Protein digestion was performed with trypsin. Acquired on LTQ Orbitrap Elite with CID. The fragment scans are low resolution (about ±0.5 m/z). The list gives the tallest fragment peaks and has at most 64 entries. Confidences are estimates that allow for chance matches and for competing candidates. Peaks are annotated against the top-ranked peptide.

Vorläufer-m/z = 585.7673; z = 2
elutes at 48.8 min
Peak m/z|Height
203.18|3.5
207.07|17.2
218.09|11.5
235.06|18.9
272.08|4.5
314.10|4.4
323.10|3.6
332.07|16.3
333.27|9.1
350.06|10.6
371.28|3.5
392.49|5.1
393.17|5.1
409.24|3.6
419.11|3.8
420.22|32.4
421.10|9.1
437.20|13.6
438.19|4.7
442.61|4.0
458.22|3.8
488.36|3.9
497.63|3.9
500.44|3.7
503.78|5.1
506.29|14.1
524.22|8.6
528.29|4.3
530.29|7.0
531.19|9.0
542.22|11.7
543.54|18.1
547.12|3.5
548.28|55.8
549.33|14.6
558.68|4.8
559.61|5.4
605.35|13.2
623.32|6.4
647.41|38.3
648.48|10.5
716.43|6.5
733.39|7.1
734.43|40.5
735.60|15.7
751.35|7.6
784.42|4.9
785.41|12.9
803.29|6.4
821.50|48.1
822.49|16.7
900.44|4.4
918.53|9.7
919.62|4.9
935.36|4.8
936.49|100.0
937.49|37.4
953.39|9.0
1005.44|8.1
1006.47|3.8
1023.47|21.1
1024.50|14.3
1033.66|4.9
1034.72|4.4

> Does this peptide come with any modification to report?
No, nothing to report.

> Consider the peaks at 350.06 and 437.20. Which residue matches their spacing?
It works out to 87.14, which fits serine (S) (residue mass 87.03).

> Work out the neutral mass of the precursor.
A neutral mass of 1169.520 Da follows from (m/z − 1.00728) × 2.

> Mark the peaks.
936.49 = y(9), 548.28 = y(5), 821.50 = y(8), 734.43 = y(7), 647.41 = y(6), 937.49 = y(9) iso1, 420.22 = y(4), 1023.47 = y(10), 235.06 = b(2), 207.07 = a(2), 822.49 = y(8) iso1, 332.07 = b(3)-H2O, 735.60 = y(7) iso1, 549.33 = y(5) iso1, 506.29 = b(5)-H2O, 437.20 = b(4), 605.35 = b(6)-H2O, 218.09 = y(2), 350.06 = b(3), 648.48 = y(6) iso1, 918.53 = y(9)-H2O, 421.10 = y(4) iso1, 953.39 = b(9), 531.19 = y(5)-NH3, 524.22 = b(5), 1005.44 = y(10)-H2O, 751.35 = b(7), 733.39 = b(7)-H2O, 530.29 = y(5)-H2O, 716.43 = y(7)-H2O, 623.32 = b(6), 919.62 = y(9)-H2O iso1, 935.36 = b(9)-H2O, 438.19 = b(4) iso1, 419.11 = b(4)-H2O, 409.24 = a(4)

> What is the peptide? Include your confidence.
FSDSSVQSDAK
ID confidence: 0.99

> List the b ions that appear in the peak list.
b2, b3, b4, b5, b6, b7 and b9.

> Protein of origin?
Uncharacterized protein (CFC21_051778, A0A9R1G926, Triticum aestivum), residues 81 to 91; the same sequence is also encoded elsewhere (other genes: 1).

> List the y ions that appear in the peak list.
y2, y4, y5, y6, y7, y8, y9 and y10.